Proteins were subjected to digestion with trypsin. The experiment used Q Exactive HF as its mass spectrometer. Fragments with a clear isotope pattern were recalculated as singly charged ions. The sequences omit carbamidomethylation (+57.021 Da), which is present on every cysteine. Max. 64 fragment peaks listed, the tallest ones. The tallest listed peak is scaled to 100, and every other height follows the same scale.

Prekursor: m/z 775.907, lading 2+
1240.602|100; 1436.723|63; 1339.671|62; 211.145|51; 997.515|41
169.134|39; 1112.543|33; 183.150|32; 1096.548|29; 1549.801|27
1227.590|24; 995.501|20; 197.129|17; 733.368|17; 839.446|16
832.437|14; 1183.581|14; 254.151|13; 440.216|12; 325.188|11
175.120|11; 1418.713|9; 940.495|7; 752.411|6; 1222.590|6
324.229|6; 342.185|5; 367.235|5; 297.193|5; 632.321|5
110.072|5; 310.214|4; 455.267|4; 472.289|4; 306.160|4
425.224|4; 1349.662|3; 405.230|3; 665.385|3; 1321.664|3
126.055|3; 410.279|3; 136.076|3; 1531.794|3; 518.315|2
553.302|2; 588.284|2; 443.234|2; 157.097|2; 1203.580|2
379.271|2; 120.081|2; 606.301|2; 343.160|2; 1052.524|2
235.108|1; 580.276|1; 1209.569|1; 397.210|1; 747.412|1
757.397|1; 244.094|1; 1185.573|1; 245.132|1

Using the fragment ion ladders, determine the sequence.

Precursor neutral mass is 1549.799 Da (m/z 775.907, charge state 2+).

The y series is read from the C-terminus and starts from water plus a proton (19.018):
y1 175.120: +156.102 = R
y ion 472.289: +297.169 = a gap that this step does not resolve
y ion 632.321: +160.032 = C(+57.02)
y ion 733.368: +101.047 = T
y ion 832.437: +99.069 = V
y ion 995.501: +163.064 = Y
y ion 1096.548: +101.047 = T
y ion 1227.590: +131.042 = M
Difference between MH+ and the last y ion: 323.22 = a gap that this step does not resolve

b ions in order from the N-terminus, measured from a proton (1.007):
b2 211.145: +210.138 = perhaps L/I + P (order unknown)
b3 324.229: +113.084 = L/I
b4 455.267: +131.038 = M

Putting the steps together: <gap 210.138>LMTYVTC<gap 297.169>R. This is not a full sequence. Leu and Ile weigh the same, so both are written L.

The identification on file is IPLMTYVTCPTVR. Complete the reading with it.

IP weighs 210.137, for the gap of 210.138.
PTV weighs 297.169, for the gap of 297.169.
Total: 1549.800 Da calculated, 1549.799 Da from the precursor.

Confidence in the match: firm, 99%
Ions assigned: 175.120 -> y1 +R, 472.289 -> y4 +PTV, 632.321 -> y5 +C, 733.368 -> y6 +T, 832.437 -> y7 +V, 995.501 -> y8 +Y, 1096.548 -> y9 +T, 1227.590 -> y10 +M, 211.145 -> b2 +IP, 324.229 -> b3 +L, 455.267 -> b4 +M, 1209.569 -> y10-H2O, 183.150 -> a2, 342.185 -> int PLM, 443.234 -> int PLMT, 606.301 -> int PLMTY, 136.076 -> imm(Y)
Likely also present: IPVGADGTSSFLVMR (2+), giving 306.160 -> y2, 310.214 -> b3, 367.235 -> b4, 405.230 -> y3, 518.315 -> y4, 553.302 -> b6, 665.385 -> y5, 752.411 -> y6, 839.446 -> y7, 940.495 -> y8, 997.515 -> y9, 1112.543 -> y10, 1183.581 -> y11, 1240.602 -> y12, 1339.671 -> y13, 1436.723 -> y14